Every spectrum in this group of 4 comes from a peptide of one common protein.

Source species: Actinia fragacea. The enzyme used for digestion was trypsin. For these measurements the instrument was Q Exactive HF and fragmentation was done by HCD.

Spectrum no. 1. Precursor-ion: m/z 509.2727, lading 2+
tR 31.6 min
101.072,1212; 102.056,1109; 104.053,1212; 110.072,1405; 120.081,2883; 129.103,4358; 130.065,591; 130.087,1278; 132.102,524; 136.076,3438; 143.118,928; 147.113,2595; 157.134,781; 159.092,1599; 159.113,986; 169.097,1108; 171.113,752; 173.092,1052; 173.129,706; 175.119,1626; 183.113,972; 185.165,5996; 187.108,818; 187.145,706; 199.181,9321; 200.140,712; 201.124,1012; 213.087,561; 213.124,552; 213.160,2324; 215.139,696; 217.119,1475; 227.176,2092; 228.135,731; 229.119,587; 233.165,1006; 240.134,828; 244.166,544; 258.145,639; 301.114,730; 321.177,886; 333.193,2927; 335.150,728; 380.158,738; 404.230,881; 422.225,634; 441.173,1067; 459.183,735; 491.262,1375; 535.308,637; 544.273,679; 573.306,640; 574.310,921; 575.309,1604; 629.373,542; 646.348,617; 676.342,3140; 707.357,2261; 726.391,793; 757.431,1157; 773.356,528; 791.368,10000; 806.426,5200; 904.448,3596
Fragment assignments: 147.113 [y1+] | 333.193 [y2+] | 404.230 [y3+] | 491.262 [y4+] | 676.342 [y6+] | 791.368 [y7+] | 904.448 [y8+] | 227.176 [b2+] | 129.103 [y1-H2O+] | 130.087 [y1-NH3+] | 773.356 [y7-H2O+] | 199.181 [a2+] | 301.114 [int. DGQ] | 101.072 [imm(Q)] | 159.092 [imm(W)]
Top candidate: ILDGQSAWK
Probability: 99%

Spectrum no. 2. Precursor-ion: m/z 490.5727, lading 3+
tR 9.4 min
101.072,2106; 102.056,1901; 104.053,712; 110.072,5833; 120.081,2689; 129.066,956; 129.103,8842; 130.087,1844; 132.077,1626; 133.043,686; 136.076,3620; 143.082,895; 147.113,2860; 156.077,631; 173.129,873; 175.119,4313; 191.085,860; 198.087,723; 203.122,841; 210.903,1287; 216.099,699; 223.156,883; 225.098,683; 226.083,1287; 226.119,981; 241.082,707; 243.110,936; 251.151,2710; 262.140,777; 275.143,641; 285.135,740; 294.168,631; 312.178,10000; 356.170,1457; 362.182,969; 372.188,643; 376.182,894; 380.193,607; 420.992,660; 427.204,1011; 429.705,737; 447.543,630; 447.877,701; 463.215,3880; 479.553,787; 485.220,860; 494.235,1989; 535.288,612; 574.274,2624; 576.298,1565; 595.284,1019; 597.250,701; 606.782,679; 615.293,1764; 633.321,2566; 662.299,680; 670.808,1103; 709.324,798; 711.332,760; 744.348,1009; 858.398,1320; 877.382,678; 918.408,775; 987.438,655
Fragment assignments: 147.113 [y1+] | 262.140 [y2+] | 376.182 [y3+] | 463.215 [y4+] | 576.298 [y5+] | 633.321 [y6+] | 251.151 [b2+] | 380.193 [b3+] | 494.235 [b4+] | 595.284 [b5+] | 709.324 [b6+] | 662.299 [b12++] | 129.103 [y1-H2O+] | 130.087 [y1-NH3+] | 744.348 [y7-NH3+] | 372.188 [y7-H2O++] | 858.398 [y8-NH3+] | 429.705 [y8-NH3++] | 362.182 [b3-H2O+] | 877.382 [b8-NH3+] | 223.156 [a2+] | 101.072 [imm(Q)] | 102.056 [imm(E)] | 110.072 [imm(H)]
Top candidate: HLENTNQGLSNDK
Probability: 99%

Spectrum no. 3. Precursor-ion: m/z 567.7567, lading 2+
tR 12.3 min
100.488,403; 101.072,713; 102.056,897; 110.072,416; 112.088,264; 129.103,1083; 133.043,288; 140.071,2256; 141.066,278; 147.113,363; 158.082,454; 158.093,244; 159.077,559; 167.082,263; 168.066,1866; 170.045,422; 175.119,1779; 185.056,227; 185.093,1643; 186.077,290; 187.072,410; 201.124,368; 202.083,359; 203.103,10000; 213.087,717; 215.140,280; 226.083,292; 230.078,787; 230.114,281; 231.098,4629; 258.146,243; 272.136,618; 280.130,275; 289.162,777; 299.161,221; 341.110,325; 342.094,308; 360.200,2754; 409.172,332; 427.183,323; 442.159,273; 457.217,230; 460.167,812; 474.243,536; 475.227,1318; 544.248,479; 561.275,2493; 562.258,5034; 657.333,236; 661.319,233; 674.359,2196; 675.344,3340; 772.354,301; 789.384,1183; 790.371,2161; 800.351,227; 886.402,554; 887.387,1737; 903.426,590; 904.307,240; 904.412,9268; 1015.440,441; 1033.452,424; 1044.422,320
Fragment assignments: 175.119 [y1+] | 289.162 [y2+] | 360.200 [y3+] | 475.227 [y4+] | 562.258 [y5+] | 675.344 [y6+] | 790.371 [y7+] | 904.412 [y8+] | 1033.452 [y9+] | 231.098 [b2+] | 460.167 [b4+] | 158.093 [y1-NH3+] | 272.136 [y2-NH3+] | 457.217 [y4-H2O+] | 544.248 [y5-H2O+] | 657.333 [y6-H2O+] | 772.354 [y7-H2O+] | 886.402 [y8-H2O+] | 887.387 [y8-NH3+] | 1015.440 [y9-H2O+] | 213.087 [b2-H2O+] | 442.159 [b4-H2O+] | 203.103 [a2+] | 159.077 [int. N(+0.98)A-CO] | 187.072 [int. N(+0.98)A] | 201.124 [int. LS] | 202.083 [int. ND-CO] | 230.078 [int. ND] | 102.056 [imm(E)] | 112.088 [imm(R-NH3)]
Top candidate: TENDLSN(+0.98)ANR
Probability: 95%

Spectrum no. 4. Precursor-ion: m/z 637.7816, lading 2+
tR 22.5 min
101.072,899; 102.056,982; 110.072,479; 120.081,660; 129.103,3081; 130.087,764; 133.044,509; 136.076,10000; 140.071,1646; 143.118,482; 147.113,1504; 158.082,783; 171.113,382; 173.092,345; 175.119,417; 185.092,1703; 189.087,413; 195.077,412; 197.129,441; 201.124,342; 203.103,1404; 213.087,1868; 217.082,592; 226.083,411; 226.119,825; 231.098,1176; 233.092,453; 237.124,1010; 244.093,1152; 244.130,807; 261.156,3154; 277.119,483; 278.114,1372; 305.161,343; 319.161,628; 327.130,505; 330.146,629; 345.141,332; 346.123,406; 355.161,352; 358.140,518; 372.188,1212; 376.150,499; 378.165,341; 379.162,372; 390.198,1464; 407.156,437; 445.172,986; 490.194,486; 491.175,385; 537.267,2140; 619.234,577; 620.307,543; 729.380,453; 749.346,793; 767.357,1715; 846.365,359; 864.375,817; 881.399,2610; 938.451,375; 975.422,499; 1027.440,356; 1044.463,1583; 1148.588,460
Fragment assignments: 147.113 [y1+] | 261.156 [y2+] | 390.198 [y3+] | 537.267 [y4+] | 767.357 [y6+] | 881.399 [y7+] | 1044.463 [y8+] | 231.098 [b2+] | 129.103 [y1-H2O+] | 130.087 [y1-NH3+] | 244.130 [y2-NH3+] | 372.188 [y3-H2O+] | 620.307 [y5-H2O+] | 749.346 [y6-H2O+] | 864.375 [y7-NH3+] | 1027.440 [y8-NH3+] | 213.087 [b2-H2O+] | 376.150 [b3-H2O+] | 490.194 [b4-H2O+] | 491.175 [b4-NH3+] | 619.234 [b5-H2O+] | 102.056 [a1+] | 203.103 [a2+] | 226.083 [int. NE-H2O] | 244.093 [int. NE] | 277.119 [int. FE] | 278.114 [int. YN] | 327.130 [int. NET-H2O] | 345.141 [int. NET] | 378.165 [int. ETF] | 379.162 [int. TYN] | 407.156 [int. YNE] | 120.081 [imm(F)] | 136.076 [imm(Y)]
Top candidate: ETYNETFENK
Probability: 99%

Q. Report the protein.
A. Major antigen-like (LOC116302485, A0A6P8ILG1, Actinia tenebrosa).